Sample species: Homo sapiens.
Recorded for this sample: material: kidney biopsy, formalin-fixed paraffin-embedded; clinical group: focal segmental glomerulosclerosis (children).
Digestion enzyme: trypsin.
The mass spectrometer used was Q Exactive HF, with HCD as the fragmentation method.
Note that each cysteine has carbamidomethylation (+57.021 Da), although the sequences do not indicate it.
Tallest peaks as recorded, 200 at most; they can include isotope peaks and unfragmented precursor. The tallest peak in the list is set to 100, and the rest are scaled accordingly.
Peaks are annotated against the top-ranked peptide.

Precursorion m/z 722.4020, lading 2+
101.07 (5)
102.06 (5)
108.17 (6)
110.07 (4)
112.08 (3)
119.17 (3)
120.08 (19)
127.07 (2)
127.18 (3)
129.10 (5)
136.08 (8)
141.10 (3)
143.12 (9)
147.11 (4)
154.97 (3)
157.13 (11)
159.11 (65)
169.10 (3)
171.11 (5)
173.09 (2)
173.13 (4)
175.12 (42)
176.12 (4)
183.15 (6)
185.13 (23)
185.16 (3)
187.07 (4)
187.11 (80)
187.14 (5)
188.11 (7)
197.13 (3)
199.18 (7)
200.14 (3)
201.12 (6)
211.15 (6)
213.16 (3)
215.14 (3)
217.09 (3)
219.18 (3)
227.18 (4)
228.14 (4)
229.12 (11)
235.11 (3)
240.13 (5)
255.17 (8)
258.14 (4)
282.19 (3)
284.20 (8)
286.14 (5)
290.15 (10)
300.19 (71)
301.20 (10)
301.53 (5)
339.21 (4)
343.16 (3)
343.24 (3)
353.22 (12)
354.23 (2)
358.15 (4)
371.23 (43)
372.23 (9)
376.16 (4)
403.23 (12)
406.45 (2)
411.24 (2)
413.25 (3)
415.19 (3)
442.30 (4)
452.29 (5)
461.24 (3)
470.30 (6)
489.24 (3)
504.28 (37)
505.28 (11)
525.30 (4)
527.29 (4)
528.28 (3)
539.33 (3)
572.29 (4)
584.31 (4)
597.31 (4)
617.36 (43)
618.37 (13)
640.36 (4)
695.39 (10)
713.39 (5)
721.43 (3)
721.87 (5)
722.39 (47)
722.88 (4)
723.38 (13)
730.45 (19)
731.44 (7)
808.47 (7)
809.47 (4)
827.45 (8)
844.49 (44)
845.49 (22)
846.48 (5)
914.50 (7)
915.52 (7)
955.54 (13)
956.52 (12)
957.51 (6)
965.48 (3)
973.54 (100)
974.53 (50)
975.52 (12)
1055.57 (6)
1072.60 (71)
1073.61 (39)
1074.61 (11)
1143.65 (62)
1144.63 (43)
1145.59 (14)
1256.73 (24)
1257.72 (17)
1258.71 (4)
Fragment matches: no ion series assigned
Plausible peptides: unassigned
Neutral mass: 1442.789 Da